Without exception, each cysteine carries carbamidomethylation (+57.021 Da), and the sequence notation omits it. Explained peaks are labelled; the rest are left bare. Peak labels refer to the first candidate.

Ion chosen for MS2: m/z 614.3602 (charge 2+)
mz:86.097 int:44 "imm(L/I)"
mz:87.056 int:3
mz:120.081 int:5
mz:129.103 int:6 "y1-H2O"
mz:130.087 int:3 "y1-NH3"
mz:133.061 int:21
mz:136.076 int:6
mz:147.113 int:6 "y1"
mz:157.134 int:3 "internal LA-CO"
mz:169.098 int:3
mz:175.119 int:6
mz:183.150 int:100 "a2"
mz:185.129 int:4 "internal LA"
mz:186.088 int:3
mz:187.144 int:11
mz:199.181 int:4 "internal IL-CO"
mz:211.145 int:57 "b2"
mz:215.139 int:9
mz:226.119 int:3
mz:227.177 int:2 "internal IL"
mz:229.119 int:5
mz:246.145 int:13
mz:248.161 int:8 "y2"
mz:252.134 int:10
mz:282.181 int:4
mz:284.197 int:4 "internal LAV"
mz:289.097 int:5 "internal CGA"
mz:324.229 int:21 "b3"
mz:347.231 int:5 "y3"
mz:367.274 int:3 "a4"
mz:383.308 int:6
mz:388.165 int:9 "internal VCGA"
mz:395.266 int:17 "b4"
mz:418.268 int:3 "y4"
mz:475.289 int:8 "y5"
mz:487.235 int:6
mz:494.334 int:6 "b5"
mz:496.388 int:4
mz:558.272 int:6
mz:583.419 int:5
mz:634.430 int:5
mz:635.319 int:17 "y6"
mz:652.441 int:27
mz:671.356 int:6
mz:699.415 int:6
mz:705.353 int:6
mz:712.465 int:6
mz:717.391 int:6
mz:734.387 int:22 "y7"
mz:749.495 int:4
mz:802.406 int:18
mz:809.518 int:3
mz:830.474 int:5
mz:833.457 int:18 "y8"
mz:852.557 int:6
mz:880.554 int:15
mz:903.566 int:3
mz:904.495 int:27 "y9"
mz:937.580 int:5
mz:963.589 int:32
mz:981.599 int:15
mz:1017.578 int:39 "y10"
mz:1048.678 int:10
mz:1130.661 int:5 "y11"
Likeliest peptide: PILAVVCGAVTK
Match probability: 99%
Mods: only the fixed ones | Chemical formula: C55H98N14O15S | Calculated monoisotopic mass: 1226.7057 Da | Precursor error: +0.1 ppm | Explained intensity: 59% | Backbone bonds with an ion: 11 of 11 | Protein: Biotin carboxylase (SMACR_09567, A0A8S8ZG96) | Measured neutral mass: 1226.706 Da | Residues whose order the peaks leave open: none

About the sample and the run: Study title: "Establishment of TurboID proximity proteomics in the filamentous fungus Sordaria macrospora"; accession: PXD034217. Organism of origin: Sordaria macrospora. Digestion was done with trypsin. The mass spectrometer was Q Exactive HF. Multiply charged fragments may be listed at their singly charged m/z, since the data were charge-deconvoluted.